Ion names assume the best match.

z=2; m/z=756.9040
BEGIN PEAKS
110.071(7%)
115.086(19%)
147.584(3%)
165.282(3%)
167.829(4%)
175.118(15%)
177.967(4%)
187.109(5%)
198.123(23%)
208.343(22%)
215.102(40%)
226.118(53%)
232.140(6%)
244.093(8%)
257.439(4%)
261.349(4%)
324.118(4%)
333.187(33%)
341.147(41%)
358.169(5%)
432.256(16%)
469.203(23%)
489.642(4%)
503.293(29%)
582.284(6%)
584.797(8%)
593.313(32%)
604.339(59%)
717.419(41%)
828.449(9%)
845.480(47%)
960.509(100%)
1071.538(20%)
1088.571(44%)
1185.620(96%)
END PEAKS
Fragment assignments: 175.118 (y1 +R), 232.140 (y2 +G), 333.187 (y3 +T), 432.256 (y4 +V), 503.293 (y5 +A), 604.339 (y6 +T), 717.419 (y7 +L), 845.480 (y8 +Q), 960.509 (y9 +D), 1088.571 (y10 +Q), 1185.620 (y11 +P), 593.313 (y11^2), 215.102 (b2 +VD), 828.449 (y8-NH3), 1071.538 (y10-NH3), 584.797 (y11-NH3^2), 187.109 (a2), 198.123 (PQ-CO internal), 226.118 (PQ internal), 244.093 (QD internal), 341.147 (PQD internal), 469.203 (PQDQ internal), 582.284 (PQDQL internal)
Candidates:
- VDLPQDQLTAVTGR	99%
Mods: none; Theoretical neutral mass: 1511.7944 Da; Mass error: -0.6 ppm; Cleavages seen: 12 of 13; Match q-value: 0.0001; Source protein: Malate dehydrogenase, mitochondrial (MDH2, K0J107); Protein positions: 216-229; Measured neutral mass: 1511.793 Da; Stretches of unproven order: V1-D2

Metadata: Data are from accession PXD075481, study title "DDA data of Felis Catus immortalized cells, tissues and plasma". The sample was prepared from Felis catus. The sample: material: brain tissue; health: healthy. Digestion protease: trypsin. The instrument in this experiment was Q Exactive HF; ions were fragmented by HCD.